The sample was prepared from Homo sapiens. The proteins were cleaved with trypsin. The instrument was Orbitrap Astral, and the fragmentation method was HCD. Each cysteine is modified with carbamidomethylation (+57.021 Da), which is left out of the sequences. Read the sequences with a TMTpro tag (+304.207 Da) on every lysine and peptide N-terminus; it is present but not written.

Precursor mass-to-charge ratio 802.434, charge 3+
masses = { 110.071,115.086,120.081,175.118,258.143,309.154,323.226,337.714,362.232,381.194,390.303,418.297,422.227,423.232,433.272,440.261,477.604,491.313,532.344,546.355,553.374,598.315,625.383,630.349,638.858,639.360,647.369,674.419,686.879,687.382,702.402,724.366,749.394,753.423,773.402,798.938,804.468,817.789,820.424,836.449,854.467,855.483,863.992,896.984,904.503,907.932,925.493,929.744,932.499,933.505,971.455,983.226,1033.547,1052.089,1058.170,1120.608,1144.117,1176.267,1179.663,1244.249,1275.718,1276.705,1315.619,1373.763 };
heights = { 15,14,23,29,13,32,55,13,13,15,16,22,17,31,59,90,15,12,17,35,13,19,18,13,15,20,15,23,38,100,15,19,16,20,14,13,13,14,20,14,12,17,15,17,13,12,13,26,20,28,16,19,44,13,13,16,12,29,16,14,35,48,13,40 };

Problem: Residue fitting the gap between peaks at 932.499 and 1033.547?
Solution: Observed difference: 101.048. Matching residue: threonine (T). Residue mass: 101.048.

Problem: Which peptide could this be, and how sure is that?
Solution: QLQEETPPGGPLTEALPPAR, 0.99

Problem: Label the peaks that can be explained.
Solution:
175.12  y_1
440.26  y_4
753.42  y_7
854.47  y_8
686.88  y_14++
433.27  b_1
546.36  b_2
674.42  b_3
932.50  b_5
1033.55  b_6
423.23  y_4-NH3
904.50  a_5
309.15  int PPGG

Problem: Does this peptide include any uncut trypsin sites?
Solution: No missed sites.

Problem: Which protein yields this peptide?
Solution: NADH dehydrogenase [ubiquinone] 1 beta subcomplex subunit 9 (NDUFB9, Q9Y6M9), residues 139 to 158.

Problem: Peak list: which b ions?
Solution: b1, b2, b3, b5 and b6.